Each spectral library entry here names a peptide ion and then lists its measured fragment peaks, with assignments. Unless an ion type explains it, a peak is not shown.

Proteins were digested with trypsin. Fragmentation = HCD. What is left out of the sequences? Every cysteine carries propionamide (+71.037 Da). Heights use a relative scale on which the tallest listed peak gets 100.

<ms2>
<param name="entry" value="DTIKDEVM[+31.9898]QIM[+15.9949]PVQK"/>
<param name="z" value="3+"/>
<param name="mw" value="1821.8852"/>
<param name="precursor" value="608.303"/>
<x>129.102 130.086 147.113 189.087 217.082 258.144 275.171 325.187 471.292 618.334 702.324 731.403 801.394 859.466</x>
<RelativeIntensity>100 24 38 19 16 23 16 17 55 24 31 17 31 15</RelativeIntensity>
<ion>"y1-H2O" "y1-NH3" "y1" "a2" "b2" "y2-NH3" "y2" "internal PVQ" "y4" "y5" "b6" "y6" "b7" "y7"</ion>
</ms2>
Probability: 0.90